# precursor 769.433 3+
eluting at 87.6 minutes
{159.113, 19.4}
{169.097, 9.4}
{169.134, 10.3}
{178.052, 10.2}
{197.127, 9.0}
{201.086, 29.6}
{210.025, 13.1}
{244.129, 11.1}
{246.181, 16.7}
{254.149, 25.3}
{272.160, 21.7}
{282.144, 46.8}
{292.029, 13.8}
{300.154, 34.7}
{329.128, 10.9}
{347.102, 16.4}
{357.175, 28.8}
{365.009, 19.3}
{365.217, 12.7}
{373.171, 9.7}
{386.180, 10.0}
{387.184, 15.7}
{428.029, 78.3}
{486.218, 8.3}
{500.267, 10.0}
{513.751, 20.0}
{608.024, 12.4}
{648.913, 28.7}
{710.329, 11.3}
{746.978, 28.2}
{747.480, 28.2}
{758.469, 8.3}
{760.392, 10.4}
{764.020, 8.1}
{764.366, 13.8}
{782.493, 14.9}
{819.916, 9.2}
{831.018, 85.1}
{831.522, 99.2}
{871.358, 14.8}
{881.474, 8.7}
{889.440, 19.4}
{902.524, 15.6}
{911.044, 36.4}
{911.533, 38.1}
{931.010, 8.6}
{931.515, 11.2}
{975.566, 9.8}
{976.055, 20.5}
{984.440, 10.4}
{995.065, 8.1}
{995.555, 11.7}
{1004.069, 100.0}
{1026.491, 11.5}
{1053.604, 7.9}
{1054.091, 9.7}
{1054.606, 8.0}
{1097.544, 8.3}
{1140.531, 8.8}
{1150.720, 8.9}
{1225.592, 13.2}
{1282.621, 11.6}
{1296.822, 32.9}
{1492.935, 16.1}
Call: [Acetyl]-ASVGEC[Carbamidomethyl]PAPVPVKDKKLLEVK
Probability correct: 0.90
Chemical formula: C103H176N26O31S; Matched intensity: 61%; Bond coverage: 9 of 20; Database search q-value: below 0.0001; From protein: ATP synthase F(0) complex subunit f, mitochondrial (ATP5MF, P56134); Residues: 2-22; Protein's organism: Homo sapiens; Precursor neutral mass: 2305.277 Da; Order not fixed by the main ion series: A1-S2, P9-V10, P11-E19, V20-K21
Peak identities:
169.097	internal-PA
169.134	internal-PV-28
197.127	internal-PV
201.086	b2
244.129	internal-KD
246.181	y2
272.160	a3
282.144	b3-18
300.154	b3
329.128	internal-C[Carbamidomethyl]PA
347.102	internal-GEC[Carbamidomethyl]
357.175	b4
365.217	internal-PAPV
373.171	internal-SVGE
486.218	b5
648.913	y11^2
746.978	y13^2
747.480	y13^2+i
782.493	y14^2
831.018	y15^2
831.522	y15^2+i
902.524	y16-17^2
911.044	y16^2
975.566	y17^2
995.065	y18-18^2
995.555	y18-17^2
1004.069	y18^2
1053.604	y19^2
1296.822	y11
1492.935	y13

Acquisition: Organisms in this study: Homo sapiens and Mus musculus. The peptides result from digestion with trypsin. Mass spectrometer: Q Exactive.